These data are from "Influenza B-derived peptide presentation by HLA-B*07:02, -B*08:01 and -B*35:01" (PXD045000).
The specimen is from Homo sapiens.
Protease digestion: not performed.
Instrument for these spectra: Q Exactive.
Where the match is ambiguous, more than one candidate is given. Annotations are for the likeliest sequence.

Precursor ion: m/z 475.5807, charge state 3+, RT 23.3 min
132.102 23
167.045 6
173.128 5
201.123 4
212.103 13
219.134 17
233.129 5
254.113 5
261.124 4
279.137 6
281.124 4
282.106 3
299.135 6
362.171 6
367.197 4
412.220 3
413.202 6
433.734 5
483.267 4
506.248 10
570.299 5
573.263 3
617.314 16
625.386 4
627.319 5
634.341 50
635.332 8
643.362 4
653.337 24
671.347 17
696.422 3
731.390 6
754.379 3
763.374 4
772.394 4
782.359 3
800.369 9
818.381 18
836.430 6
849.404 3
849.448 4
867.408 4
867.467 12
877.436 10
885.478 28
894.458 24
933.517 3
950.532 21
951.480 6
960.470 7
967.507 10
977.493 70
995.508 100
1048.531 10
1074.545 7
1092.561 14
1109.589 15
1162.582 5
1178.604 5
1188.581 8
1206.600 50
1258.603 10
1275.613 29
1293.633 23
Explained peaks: 132.102 y1, 201.123 y2-H2O, 212.103 PN internal, 219.134 y2, 233.129 PY-CO internal, 261.124 PY internal, 281.124 PNS-H2O internal, 299.135 PNS internal, 362.171 PYT internal, 412.220 y4-H2O, 413.202 y4-NH3, 506.248 PRHD internal, 573.263 PYTPN internal, 617.314 b5-NH3, 634.341 b5, 731.390 b6, 877.436 b7-NH3, 894.458 b7, 967.507 a8, 977.493 b8-H2O, 995.508 b8, 1074.545 b9-H2O, 1092.561 b9, 1178.604 a10, 1188.581 b10-H2O, 1206.600 b10, 1275.613 b11-H2O, 1293.633 b11
Candidate: KPRHDPYTPNSL, probability 0.99
Modified residues: none; Elemental formula: C63H97N19O19; Monoisotopic mass: 1423.7208 Da; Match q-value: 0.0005; Source protein: DNA repair and recombination protein RAD54B (RAD54B, Q9Y620); Location: 252-263; Taxon: Homo sapiens; Stretches of unproven order: K1-D5